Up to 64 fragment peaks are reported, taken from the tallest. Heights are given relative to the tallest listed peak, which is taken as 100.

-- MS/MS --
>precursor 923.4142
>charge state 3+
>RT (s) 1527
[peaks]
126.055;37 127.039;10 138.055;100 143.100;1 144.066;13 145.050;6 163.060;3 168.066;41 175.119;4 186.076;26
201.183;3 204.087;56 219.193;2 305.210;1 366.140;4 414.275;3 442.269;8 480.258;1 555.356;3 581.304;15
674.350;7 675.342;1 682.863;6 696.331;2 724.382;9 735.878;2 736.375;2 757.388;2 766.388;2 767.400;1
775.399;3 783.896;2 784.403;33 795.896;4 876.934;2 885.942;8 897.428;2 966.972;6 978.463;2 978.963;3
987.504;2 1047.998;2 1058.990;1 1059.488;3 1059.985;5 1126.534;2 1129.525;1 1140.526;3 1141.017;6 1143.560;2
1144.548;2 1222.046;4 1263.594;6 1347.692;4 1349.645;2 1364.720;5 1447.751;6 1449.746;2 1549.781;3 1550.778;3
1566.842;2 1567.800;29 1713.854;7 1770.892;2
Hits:
1. (+304.21)-HLN(+1403.51)DTFSAR: 0.90
Mods: an iTRAQ 8-plex tag on the N-terminus and an N-glycan of composition HexNAc3Hex4Fuc1 on N3
Calculated mass: 2767.2224 Da
Share of listed intensity explained: 69%
Cleavages seen: 6 of 8
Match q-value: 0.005
Order taken from the database: F6-A8
What each peak is:
oxonium HexNAc fragment	138.055
oxonium HexNAc fragment	144.066
oxonium HexNAc-2H2O	168.066
y1	175.119
oxonium HexNAc-H2O	186.076
oxonium HexNAc	204.087
oxonium HexHexNAc	366.140
a1	414.275
b1	442.269
y4	480.258
b2	555.356
y5	581.304
Y0 2+	682.863
y6	696.331
b4-NH3	767.400
Y1 2+	784.403
Y2 2+	885.942
Y3 2+	966.972
Y4 2+	1047.998
Y0	1364.720
Y1	1567.800
Y1+Fuc	1713.854
Y2	1770.892

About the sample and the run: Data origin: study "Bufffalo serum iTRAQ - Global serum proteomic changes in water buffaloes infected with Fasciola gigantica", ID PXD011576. Source species: Bos taurus. Sample details: material: serum; extract: abundant protein depletion (ProteoMiner), tryptic peptides. Proteins were digested with trypsin. Fragmentation was carried out by HCD, with LTQ Orbitrap as the instrument.